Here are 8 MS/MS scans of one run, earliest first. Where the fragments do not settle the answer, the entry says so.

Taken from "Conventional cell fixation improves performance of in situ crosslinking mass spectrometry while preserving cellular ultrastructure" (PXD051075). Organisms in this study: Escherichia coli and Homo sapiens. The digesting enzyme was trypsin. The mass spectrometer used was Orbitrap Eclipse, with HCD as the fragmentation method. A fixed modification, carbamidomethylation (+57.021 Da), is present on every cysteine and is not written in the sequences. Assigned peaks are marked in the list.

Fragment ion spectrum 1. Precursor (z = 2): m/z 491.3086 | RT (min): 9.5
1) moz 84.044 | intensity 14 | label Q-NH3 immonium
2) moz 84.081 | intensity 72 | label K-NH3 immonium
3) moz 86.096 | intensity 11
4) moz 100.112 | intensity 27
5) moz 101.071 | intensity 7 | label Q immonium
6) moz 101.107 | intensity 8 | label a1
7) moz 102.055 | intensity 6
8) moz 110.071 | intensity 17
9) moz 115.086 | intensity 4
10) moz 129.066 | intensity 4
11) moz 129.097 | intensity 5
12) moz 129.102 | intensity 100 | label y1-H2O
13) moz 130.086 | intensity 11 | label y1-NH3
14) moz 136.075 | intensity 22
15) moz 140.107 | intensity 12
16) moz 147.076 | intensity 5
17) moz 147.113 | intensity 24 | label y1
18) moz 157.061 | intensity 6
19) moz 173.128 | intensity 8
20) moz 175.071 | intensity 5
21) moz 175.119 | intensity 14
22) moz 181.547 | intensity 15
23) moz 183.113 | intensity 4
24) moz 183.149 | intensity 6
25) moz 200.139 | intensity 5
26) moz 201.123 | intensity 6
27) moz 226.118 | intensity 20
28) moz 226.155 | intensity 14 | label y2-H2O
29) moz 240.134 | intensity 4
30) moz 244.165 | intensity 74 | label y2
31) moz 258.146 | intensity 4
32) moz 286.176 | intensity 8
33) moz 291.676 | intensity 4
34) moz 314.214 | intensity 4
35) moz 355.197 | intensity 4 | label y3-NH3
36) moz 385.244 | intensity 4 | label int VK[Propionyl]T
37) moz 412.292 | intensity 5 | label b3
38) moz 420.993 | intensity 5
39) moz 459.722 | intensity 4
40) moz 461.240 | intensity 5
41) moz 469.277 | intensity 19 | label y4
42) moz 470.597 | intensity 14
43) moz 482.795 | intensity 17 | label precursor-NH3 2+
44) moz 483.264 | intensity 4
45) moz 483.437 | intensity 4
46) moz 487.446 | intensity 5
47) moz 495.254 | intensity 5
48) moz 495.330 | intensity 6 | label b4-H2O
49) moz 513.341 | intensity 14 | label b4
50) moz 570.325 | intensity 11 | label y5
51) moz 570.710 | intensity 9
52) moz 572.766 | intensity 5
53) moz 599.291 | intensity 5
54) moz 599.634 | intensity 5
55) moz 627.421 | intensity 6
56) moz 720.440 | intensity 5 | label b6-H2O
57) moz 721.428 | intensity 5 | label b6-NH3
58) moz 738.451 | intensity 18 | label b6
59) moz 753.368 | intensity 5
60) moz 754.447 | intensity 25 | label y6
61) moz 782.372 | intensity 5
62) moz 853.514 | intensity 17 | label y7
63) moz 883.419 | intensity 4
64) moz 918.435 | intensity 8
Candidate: KVK[Propionyl]TPQPK
Confidence: very likely, 90%
Chemical formula: C45H80N12O12
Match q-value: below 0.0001
Source protein: Histone H1.3 (H1-3, P16402)

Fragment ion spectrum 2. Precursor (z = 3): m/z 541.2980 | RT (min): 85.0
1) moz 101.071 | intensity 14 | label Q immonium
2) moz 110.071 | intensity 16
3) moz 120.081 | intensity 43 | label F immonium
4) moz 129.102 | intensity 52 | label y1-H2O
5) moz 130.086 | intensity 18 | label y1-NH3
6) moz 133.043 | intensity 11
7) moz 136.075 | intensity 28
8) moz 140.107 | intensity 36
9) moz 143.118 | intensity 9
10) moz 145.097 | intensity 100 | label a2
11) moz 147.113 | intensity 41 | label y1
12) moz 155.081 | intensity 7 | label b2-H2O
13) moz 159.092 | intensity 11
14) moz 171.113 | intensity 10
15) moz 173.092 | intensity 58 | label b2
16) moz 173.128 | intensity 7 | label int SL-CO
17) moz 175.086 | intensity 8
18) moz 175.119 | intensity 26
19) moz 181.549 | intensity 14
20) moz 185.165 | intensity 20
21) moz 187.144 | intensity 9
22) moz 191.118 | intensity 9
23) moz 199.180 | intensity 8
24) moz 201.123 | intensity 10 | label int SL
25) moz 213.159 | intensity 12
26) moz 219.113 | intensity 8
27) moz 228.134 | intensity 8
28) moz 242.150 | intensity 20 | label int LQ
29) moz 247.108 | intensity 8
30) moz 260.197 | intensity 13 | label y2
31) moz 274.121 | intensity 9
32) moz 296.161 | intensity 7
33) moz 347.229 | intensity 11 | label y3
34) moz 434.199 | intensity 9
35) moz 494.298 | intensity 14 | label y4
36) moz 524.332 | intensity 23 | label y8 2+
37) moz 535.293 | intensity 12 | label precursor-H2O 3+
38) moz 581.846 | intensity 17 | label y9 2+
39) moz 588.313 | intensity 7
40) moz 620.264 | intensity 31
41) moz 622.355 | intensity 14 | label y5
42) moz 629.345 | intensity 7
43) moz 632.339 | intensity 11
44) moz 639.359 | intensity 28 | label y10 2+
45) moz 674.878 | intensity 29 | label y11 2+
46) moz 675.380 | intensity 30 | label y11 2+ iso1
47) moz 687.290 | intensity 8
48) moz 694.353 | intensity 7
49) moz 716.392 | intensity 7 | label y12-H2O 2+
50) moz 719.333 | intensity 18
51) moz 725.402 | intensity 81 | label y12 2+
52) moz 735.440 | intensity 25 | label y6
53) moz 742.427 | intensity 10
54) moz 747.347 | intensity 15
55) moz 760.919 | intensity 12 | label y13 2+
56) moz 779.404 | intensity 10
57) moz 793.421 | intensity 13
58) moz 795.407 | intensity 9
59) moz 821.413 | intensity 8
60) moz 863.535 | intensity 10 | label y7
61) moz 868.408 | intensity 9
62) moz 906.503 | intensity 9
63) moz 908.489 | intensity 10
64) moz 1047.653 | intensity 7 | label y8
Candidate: TATADDK[Propionyl]KLQFSLK
Confidence: very likely, 85%
Chemical formula: C72H120N18O24
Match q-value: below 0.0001
Source protein: Transcription factor BTF3 (BTF3, P20290)

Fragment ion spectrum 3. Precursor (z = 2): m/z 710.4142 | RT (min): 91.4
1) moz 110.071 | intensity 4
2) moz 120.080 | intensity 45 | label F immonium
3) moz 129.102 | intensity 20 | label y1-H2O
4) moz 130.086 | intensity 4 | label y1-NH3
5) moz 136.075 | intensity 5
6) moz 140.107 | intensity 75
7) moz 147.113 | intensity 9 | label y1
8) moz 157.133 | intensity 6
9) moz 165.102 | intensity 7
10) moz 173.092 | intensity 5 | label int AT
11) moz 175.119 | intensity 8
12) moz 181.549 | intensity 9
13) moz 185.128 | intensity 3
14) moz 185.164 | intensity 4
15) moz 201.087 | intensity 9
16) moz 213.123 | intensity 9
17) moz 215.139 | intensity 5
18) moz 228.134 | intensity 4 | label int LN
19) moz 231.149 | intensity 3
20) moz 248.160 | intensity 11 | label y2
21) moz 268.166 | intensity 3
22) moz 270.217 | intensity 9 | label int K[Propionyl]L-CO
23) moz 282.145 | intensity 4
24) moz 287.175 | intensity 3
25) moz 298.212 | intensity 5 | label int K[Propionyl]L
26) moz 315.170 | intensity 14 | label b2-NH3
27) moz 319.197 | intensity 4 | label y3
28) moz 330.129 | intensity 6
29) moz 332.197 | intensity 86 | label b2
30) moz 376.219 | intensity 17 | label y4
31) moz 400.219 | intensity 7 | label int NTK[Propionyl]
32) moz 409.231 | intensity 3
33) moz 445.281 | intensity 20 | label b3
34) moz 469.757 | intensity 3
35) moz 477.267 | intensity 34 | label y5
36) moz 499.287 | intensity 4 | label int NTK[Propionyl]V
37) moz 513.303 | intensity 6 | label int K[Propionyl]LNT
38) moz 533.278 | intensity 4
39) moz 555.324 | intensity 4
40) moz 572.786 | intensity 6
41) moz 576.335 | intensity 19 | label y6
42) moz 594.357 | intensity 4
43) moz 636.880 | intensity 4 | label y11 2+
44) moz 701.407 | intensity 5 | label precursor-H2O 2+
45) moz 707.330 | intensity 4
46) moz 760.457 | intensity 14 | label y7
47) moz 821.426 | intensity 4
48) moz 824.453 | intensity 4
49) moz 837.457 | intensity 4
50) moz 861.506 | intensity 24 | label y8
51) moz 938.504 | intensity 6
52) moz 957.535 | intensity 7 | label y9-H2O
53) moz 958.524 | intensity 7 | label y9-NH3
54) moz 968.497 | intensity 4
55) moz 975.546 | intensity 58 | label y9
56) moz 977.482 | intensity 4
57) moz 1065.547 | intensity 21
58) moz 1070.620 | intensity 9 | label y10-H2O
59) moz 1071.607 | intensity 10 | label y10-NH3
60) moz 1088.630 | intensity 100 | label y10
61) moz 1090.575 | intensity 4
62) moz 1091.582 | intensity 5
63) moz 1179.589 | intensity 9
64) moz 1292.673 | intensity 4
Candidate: FK[Propionyl]LNTK[Propionyl]VTGATK
Confidence: very likely, 90%
Chemical formula: C65H110N16O19
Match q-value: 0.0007
Source protein: Dihydrolipoyl dehydrogenase, mitochondrial (DLD, P09622)

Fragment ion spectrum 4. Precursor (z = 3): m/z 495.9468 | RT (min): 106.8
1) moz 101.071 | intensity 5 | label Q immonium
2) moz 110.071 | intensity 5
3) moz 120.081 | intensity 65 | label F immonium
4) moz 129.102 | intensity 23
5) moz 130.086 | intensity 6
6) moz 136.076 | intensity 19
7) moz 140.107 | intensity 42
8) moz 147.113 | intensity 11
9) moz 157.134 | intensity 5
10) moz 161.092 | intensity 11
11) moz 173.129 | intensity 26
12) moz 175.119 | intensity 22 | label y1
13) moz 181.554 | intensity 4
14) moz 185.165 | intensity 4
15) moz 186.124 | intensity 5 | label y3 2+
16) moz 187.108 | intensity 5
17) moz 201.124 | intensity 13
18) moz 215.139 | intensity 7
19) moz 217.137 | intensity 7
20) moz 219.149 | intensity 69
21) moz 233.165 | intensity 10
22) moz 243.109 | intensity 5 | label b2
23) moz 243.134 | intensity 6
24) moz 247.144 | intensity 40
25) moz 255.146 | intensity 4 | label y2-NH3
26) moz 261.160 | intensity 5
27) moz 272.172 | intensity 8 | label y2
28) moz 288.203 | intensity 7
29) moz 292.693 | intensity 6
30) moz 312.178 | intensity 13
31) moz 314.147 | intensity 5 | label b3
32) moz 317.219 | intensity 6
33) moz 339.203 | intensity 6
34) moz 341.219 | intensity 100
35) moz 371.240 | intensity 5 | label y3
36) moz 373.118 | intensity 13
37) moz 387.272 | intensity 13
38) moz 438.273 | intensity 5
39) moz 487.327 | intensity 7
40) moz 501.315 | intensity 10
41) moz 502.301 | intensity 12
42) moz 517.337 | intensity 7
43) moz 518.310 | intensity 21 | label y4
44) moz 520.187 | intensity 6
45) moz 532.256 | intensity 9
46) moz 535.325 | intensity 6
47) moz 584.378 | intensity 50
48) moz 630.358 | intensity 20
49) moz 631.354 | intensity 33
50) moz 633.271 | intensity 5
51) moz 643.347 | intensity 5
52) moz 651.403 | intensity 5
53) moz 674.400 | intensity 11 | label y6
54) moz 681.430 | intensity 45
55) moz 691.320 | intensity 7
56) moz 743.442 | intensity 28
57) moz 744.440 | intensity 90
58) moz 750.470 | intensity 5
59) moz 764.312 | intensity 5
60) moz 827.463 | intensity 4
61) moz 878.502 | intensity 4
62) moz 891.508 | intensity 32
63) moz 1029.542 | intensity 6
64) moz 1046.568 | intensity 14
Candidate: NQALK[Propionyl]EAGVFVPR selected as M+1
Confidence: toss-up, 40%

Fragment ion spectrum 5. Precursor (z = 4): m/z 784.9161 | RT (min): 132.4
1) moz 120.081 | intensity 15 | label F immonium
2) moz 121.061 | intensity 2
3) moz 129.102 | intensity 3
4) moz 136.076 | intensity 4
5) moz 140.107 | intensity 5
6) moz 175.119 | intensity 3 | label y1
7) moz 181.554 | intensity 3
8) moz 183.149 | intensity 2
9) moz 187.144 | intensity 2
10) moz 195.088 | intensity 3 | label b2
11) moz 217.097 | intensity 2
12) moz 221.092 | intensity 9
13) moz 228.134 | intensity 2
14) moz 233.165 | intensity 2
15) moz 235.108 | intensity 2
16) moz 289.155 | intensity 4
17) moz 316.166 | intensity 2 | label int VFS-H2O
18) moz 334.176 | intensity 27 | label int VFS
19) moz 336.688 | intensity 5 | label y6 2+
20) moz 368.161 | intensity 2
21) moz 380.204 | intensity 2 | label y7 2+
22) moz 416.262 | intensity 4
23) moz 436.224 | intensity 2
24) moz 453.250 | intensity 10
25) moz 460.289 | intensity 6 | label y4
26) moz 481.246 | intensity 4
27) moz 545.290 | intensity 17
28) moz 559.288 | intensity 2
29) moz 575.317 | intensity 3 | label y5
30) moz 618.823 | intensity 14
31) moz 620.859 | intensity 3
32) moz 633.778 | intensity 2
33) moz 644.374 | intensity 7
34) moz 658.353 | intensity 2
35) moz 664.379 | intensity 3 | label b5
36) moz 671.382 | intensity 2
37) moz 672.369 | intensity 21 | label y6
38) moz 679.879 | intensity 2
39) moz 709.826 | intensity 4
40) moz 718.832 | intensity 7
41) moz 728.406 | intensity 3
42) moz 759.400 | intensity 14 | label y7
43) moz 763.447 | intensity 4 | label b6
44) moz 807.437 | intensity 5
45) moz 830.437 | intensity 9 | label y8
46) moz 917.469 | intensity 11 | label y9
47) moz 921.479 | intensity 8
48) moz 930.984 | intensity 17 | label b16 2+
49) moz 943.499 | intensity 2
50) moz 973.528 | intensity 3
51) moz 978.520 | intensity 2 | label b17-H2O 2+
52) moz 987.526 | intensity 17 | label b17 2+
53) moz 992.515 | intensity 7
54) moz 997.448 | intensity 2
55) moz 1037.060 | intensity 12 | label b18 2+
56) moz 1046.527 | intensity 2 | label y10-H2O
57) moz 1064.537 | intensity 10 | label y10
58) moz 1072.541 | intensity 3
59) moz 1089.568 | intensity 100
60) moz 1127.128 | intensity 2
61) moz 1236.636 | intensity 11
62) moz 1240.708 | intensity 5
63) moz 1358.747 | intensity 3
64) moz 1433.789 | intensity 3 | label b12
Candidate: GHTK[Propionyl]K[Propionyl]VTSVVFHPSQDLVFSASPDATIR
Confidence: very likely, 85%
Chemical formula: C141H222N38O43
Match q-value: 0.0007
Source protein: Pre-mRNA-processing factor 19 (PRPF19, Q9UMS4)

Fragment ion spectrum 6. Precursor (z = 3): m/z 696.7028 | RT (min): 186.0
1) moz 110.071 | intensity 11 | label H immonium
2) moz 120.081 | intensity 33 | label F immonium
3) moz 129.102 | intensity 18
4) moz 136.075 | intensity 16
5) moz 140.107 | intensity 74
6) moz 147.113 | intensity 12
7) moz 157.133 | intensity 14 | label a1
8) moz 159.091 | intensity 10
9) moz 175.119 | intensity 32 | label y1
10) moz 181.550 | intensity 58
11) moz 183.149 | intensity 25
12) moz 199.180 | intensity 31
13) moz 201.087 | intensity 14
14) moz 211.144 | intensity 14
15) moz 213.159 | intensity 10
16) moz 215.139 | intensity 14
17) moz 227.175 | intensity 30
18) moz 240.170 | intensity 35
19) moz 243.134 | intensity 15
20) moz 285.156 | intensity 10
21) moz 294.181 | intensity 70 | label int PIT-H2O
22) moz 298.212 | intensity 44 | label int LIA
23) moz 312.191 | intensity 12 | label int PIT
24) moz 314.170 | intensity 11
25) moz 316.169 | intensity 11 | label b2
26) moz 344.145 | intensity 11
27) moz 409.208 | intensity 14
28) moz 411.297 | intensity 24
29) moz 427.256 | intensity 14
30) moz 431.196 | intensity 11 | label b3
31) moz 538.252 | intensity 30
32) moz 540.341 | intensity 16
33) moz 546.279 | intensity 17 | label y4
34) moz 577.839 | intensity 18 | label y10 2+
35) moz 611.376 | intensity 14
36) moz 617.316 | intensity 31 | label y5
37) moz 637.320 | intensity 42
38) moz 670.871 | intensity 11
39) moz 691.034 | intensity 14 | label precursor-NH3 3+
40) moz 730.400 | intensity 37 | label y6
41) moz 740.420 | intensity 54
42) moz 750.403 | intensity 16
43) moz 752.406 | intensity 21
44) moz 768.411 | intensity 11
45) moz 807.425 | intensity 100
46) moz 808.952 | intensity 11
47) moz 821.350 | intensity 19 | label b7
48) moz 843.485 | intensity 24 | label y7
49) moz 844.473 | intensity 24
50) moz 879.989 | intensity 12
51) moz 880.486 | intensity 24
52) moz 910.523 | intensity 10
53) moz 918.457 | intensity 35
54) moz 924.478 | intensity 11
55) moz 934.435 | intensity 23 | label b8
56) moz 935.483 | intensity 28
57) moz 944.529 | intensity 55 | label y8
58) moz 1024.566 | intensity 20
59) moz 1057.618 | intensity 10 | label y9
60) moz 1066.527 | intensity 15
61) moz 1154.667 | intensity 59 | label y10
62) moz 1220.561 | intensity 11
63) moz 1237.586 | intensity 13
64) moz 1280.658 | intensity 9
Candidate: K[Propionyl]MDADGFLPITLIASFHR
Confidence: likely, 80%

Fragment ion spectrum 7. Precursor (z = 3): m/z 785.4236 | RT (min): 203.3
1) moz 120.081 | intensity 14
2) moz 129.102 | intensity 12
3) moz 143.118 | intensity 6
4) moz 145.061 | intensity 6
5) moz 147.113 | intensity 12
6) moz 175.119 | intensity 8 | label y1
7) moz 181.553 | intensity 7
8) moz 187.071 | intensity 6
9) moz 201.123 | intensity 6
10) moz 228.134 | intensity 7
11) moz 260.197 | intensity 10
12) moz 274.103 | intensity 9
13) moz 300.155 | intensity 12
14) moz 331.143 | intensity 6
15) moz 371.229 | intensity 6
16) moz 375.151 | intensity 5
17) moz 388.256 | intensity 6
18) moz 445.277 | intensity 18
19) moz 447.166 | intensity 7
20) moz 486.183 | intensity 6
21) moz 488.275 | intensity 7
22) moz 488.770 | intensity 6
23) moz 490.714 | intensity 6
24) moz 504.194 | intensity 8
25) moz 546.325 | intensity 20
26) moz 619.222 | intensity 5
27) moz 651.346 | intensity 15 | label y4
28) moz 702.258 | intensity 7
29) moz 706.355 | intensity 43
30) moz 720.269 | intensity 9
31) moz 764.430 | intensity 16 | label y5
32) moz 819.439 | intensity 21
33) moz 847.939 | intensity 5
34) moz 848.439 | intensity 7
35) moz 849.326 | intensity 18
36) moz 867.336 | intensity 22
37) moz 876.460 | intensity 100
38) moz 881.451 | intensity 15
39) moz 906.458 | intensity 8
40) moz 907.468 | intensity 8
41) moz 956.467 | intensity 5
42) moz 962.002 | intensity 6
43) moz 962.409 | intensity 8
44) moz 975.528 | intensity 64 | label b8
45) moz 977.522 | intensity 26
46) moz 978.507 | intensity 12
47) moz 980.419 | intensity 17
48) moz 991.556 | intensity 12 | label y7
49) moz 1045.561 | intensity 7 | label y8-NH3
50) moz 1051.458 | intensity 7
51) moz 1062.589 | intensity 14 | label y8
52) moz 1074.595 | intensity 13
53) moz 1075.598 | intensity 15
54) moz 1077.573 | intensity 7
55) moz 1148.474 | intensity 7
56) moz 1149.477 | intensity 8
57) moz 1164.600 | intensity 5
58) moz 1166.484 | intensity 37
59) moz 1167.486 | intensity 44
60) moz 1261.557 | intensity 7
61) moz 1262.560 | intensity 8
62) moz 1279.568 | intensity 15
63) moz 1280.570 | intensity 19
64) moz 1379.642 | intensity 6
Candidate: QIKPYTLMSMVANLLYEK[Propionyl]R
Confidence: toss-up, 40%

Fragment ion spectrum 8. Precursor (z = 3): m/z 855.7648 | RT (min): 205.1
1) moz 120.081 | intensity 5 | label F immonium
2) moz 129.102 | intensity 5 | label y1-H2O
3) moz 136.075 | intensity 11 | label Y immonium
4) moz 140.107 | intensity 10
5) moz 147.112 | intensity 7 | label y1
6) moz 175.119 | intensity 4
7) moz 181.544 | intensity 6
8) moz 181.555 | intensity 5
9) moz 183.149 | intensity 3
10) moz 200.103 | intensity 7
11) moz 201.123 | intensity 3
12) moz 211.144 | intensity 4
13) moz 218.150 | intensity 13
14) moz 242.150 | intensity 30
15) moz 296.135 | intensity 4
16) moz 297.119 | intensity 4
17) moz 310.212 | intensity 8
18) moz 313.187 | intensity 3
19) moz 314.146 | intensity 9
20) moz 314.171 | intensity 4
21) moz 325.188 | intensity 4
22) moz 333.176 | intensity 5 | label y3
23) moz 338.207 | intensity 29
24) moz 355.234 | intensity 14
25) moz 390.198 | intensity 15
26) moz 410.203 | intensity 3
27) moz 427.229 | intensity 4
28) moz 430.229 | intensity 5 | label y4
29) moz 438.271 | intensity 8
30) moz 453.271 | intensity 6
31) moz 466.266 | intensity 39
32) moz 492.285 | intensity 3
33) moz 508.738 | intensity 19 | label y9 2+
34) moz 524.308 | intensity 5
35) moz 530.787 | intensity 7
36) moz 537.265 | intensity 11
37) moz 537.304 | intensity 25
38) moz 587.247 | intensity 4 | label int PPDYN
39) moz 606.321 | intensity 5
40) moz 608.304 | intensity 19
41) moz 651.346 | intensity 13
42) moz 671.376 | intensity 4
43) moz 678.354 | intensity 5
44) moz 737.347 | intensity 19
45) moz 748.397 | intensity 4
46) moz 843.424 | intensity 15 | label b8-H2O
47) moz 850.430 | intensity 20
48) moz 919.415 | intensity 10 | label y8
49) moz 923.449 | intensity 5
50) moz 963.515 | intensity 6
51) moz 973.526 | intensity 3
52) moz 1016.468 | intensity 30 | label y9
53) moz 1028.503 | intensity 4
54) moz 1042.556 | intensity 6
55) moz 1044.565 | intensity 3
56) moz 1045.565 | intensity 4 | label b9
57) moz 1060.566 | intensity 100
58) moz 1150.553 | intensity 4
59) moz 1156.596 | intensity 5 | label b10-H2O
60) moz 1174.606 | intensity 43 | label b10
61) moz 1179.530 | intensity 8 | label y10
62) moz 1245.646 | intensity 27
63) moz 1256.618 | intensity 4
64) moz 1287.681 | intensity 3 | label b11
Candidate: LGSLVDEFK[Propionyl]ELVYPPDYNPEGK
Confidence: long shot, 35%